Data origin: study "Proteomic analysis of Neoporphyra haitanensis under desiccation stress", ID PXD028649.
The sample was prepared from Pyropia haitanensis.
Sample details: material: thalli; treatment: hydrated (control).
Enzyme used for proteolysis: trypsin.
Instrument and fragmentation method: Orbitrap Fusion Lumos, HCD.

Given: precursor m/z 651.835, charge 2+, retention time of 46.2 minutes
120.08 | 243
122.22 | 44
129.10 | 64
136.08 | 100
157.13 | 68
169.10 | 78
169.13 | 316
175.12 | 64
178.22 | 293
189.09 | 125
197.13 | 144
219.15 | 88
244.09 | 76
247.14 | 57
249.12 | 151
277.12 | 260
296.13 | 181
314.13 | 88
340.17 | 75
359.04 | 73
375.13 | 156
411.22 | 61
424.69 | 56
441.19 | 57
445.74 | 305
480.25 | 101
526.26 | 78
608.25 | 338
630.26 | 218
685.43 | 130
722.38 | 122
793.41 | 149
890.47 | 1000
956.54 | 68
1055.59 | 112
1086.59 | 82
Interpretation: DTPVPAIEDAFK, near certain
Mods: none
Intensity explained: 52%
Cleavages seen: 6 of 11
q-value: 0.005
Source protein: Uncharacterized protein (I4F81_004005, A0ACC3BTQ2)
Measured neutral mass: 1301.655 Da
Order not shown by the fragments: D1-T2, I7-E8, D9-K12
Interpreted peaks: 480.25 -> y4 | 722.38 -> y6 | 793.41 -> y7 | 890.47 -> y8 | 445.74 -> y8^2+ | 1086.59 -> y10 | 314.13 -> b3 | 296.13 -> b3-H2O | 189.09 -> a2 | 169.13 -> internal-PV-CO | 197.13 -> internal-PV | 526.26 -> internal-PAIED | 120.08 -> imm. F